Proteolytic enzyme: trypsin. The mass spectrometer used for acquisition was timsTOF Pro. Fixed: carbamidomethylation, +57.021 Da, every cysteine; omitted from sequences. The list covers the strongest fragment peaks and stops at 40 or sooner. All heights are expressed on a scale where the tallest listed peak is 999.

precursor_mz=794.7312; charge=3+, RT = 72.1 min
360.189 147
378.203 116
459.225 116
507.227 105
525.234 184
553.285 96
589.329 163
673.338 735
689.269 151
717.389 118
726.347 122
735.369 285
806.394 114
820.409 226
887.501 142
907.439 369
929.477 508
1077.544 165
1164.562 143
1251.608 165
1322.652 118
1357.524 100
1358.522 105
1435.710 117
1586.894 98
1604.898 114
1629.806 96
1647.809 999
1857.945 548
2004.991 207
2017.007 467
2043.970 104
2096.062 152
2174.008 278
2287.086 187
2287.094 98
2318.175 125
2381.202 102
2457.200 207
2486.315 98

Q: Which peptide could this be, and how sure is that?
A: YLTM(ox)PIPVEASSGLSFPTHYR, almost certain, 99%

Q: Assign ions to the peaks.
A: b(3)-18 at 360.189 | b(3) at 378.203 | int(LTM(ox)P) at 459.225 | b(4)-18 at 507.227 | b(4) at 525.234 | y(5) at 673.338 | y(13)^2 at 726.347 | b(6) at 735.369 | y(6) at 820.409 | y(7) at 907.439 | y(17)^2 at 929.477 | y(9) at 1077.544 | y(10) at 1164.562 | y(11) at 1251.608 | y(12) at 1322.652 | y(15)-18 at 1629.806 | y(15) at 1647.809 | y(17) at 1857.945 | y(18) at 2004.991